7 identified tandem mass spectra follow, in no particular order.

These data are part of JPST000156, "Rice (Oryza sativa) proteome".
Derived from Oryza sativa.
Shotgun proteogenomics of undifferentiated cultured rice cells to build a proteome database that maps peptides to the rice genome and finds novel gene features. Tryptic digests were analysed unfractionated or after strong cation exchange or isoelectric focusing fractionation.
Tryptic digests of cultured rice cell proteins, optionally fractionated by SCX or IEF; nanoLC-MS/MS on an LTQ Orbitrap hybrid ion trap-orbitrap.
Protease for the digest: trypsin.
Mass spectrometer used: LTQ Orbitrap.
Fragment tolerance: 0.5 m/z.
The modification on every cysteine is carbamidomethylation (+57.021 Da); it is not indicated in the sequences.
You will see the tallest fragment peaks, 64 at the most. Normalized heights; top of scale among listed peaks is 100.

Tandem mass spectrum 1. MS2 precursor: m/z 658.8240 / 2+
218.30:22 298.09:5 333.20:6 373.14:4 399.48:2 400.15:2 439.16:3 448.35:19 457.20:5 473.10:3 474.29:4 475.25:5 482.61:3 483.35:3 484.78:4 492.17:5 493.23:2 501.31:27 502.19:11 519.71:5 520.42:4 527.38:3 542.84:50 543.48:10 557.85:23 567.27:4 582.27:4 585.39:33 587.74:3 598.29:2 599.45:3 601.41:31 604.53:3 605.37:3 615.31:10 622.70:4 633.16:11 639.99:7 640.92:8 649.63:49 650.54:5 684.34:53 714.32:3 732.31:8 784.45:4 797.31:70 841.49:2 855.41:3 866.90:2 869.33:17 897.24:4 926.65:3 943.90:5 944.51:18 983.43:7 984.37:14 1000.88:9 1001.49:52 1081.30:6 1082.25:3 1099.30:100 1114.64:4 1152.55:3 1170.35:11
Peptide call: DSIGFIVHDDAK (confidence 0.99)
Molecular formula: C58H89N15O20 | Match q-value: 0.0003 | Taxon: Oryza sativa
Explained peaks: 218.30 = y2, 333.20 = y3, 448.35 = y4, 585.39 = y5, 684.34 = y6, 797.31 = y7, 944.51 = y8, 1001.49 = y9, 501.31 = y9^2, 1114.64 = y10, 557.85 = y10^2, 601.41 = y11^2, 373.14 = b4, 633.16 = b6, 732.31 = b7, 869.33 = b8, 984.37 = b9, 1099.30 = b10, 1170.35 = b11, 567.27 = y5-H2O, 983.43 = y9-H2O, 298.09 = b3-H2O, 615.31 = b6-H2O, 714.32 = b7-H2O, 1081.30 = b10-H2O, 1152.55 = b11-H2O, 649.63 = p-H2O^2, 1082.25 = b10-H2O 13C

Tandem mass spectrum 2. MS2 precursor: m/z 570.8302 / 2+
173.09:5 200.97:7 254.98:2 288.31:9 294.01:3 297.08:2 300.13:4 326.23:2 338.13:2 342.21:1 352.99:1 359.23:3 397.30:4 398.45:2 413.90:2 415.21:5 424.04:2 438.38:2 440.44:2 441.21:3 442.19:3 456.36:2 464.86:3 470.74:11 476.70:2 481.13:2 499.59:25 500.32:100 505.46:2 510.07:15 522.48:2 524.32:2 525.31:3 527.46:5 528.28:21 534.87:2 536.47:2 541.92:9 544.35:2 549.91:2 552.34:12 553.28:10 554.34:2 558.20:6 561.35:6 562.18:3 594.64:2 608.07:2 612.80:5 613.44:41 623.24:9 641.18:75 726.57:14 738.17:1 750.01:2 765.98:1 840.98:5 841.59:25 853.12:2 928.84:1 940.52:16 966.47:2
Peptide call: SLVDLLPDIR (confidence 0.99)
Molecular formula: C51H89N13O16 | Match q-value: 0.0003 | Taxon: Oryza sativa
Explained peaks: 288.31 = y2, 500.32 = y4, 613.44 = y5, 726.57 = y6, 841.59 = y7, 940.52 = y8, 470.74 = y8^2, 527.46 = y9^2, 200.97 = b2, 300.13 = b3, 415.21 = b4, 528.28 = b5, 641.18 = b6, 966.47 = b9, 397.30 = b4-H2O, 623.24 = b6-H2O, 173.09 = a2

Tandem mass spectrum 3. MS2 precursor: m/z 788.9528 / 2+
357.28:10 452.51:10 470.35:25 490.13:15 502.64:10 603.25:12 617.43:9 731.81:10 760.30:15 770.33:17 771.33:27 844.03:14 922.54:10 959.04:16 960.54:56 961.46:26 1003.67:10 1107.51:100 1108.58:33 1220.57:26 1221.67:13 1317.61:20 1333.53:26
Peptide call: DKLIFPFLDLDIK (confidence 0.99)
Molecular formula: C77H121N15O20 | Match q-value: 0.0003
Explained peaks: 603.25 = y5, 960.54 = y8, 1107.51 = y9, 1220.57 = y10, 1333.53 = y11, 731.81 = y12^2, 357.28 = b3, 470.35 = b4, 617.43 = b5, 1317.61 = b11, 961.46 = y8 13C, 1108.58 = y9 13C, 1221.67 = y10 13C

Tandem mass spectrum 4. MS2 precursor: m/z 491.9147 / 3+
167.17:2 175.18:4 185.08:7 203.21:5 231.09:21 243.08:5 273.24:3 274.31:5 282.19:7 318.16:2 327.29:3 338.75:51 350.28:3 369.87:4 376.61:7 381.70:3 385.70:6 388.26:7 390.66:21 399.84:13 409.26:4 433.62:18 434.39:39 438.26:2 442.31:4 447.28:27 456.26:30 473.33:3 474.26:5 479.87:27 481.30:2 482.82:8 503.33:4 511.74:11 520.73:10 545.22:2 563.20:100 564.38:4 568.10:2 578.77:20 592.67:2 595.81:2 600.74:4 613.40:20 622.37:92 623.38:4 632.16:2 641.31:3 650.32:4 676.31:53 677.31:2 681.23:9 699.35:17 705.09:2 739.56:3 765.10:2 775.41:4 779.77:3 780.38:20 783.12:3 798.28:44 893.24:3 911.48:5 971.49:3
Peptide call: DDSGKPVVLECVR (confidence 0.99)
Molecular formula: C61H104N18O22S | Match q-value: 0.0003
Explained peaks: 175.18 = y1, 274.31 = y2, 434.39 = y3, 563.20 = y4, 676.31 = y5, 338.75 = y5^2, 775.41 = y6, 388.26 = y6^2, 971.49 = y8, 578.77 = y10^2, 622.37 = y11^2, 231.09 = b2, 318.16 = b3, 503.33 = b5, 699.35 = b7, 350.28 = b7^2, 798.28 = b8, 399.84 = b8^2, 911.48 = b9, 456.26 = b9^2, 520.73 = b10^2, 600.74 = b11^2, 650.32 = b12^2, 545.22 = y4-H2O, 613.40 = y11-H2O^2, 681.23 = b7-H2O, 780.38 = b8-H2O, 390.66 = b8-H2O^2, 447.28 = b9-H2O^2, 511.74 = b10-H2O^2, 564.38 = y4 13C, 677.31 = y5 13C

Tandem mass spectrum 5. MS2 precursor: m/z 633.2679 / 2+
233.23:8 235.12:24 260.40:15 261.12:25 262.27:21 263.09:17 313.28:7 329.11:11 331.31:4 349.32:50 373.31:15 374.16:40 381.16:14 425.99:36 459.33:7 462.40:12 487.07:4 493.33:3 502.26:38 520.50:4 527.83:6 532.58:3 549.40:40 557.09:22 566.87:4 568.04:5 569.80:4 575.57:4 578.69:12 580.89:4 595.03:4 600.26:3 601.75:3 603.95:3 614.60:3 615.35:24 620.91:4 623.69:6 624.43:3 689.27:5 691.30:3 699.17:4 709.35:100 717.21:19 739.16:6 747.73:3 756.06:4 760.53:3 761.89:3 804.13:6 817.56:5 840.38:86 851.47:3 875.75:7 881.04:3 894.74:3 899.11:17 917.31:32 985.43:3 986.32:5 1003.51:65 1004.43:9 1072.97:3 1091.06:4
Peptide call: DFYMCSLSSR (confidence 0.99)
Molecular formula: C53H80N14O18S2 | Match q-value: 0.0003
Explained peaks: 349.32 = y3, 462.40 = y4, 549.40 = y5, 709.35 = y6, 840.38 = y7, 1003.51 = y8, 502.26 = y8^2, 425.99 = b3, 557.09 = b4, 717.21 = b5, 917.31 = b7, 691.30 = y6-H2O, 985.43 = y8-H2O, 699.17 = b5-H2O, 235.12 = a2, 689.27 = a5, 624.43 = p-H2O^2

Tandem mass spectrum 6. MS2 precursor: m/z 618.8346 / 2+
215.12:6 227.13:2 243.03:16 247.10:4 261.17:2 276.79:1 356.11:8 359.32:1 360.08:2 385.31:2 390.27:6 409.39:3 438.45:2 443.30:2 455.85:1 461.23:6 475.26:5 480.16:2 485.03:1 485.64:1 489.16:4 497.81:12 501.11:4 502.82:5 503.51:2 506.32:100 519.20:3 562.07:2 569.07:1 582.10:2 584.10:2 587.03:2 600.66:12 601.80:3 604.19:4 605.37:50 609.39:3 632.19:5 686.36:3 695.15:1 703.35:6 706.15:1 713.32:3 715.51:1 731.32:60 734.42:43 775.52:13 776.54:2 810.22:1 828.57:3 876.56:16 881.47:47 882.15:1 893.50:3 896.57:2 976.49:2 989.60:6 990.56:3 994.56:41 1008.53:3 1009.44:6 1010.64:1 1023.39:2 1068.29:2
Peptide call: LEIFEVPSFR (confidence 0.99)
Molecular formula: C59H89N13O16 | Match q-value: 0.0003
Explained peaks: 409.39 = y3, 506.32 = y4, 605.37 = y5, 734.42 = y6, 881.47 = y7, 994.56 = y8, 497.81 = y8^2, 243.03 = b2, 356.11 = b3, 632.19 = b5, 731.32 = b6, 828.57 = b7, 976.49 = y8-H2O, 713.32 = b6-H2O, 215.12 = a2, 475.26 = a4, 703.35 = a6

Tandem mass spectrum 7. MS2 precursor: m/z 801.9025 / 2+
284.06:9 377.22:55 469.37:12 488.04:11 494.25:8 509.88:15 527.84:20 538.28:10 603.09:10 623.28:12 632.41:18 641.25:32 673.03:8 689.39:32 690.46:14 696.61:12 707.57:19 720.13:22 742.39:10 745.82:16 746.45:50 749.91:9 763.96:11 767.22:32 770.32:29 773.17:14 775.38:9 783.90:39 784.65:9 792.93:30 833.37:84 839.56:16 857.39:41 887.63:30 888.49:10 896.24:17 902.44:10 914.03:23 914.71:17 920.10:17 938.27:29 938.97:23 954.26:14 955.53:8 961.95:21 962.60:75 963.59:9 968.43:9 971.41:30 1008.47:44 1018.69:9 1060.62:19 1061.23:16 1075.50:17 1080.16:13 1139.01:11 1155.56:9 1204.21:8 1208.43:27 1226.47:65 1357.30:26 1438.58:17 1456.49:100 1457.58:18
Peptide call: GILDEIESGGPSAMVK (confidence 0.99)
Molecular formula: C68H115N17O25S | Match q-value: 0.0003
Explained peaks: 377.22 = y3, 632.41 = y6, 689.39 = y7, 746.45 = y8, 833.37 = y9, 962.60 = y10, 1075.50 = y11, 538.28 = y11^2, 284.06 = b3, 641.25 = b6, 770.32 = b7, 857.39 = b8, 971.41 = b10, 1155.56 = b12, 1226.47 = b13, 1456.49 = b15, 623.28 = b6-H2O, 896.24 = b9-H2O, 1208.43 = b13-H2O, 1438.58 = b15-H2O, 742.39 = a7, 792.93 = p-H2O^2, 690.46 = y7 13C, 963.59 = y10 13C, 1457.58 = b15 13C